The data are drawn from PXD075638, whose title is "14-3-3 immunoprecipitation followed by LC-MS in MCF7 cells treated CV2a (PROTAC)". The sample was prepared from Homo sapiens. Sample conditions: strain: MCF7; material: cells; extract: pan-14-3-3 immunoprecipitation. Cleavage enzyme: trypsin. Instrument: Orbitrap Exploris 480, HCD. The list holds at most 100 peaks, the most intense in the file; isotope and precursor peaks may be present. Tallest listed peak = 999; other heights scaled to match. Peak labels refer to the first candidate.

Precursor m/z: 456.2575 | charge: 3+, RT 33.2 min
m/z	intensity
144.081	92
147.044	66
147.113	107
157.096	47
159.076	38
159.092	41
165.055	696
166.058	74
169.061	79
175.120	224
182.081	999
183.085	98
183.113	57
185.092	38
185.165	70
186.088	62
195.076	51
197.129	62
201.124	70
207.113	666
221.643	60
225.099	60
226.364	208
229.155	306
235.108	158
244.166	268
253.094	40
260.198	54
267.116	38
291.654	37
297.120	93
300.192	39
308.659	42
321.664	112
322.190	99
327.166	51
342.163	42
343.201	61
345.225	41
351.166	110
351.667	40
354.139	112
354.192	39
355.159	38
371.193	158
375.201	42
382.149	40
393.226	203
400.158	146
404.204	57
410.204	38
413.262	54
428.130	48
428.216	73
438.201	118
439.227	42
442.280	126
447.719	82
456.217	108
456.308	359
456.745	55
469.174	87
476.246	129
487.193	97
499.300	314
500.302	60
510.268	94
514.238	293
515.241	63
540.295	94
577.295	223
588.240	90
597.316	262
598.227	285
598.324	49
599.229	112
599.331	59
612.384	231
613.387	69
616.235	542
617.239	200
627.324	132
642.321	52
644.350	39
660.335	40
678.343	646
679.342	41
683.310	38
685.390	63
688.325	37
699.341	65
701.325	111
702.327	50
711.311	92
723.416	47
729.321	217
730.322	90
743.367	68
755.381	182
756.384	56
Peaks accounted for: 175.120 y1 | 221.643 y4^2 | 345.225 y3 | 442.280 y4 | 499.300 y5 | 500.302 y5 13C | 514.238 b4 | 515.241 b4 13C | 540.295 y10-NH3^2 | 597.316 y11-NH3^2 | 599.331 a5 | 612.384 y6 | 613.387 y6 13C | 627.324 b5 | 723.416 y7-NH3 | 755.381 b6 | 756.384 b6 13C
Interpretation: RNENLQLGPLGR [0.99]
Calculated mass: 1365.7477 Da
Precursor mass error: +2.2 ppm
Intensity explained: 18%
Backbone bonds with an ion: 7 of 11
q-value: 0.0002
Protein match: Cyclin-dependent kinase 18 (CDK18, Q07002)
Location: 41-52
Organism: Homo sapiens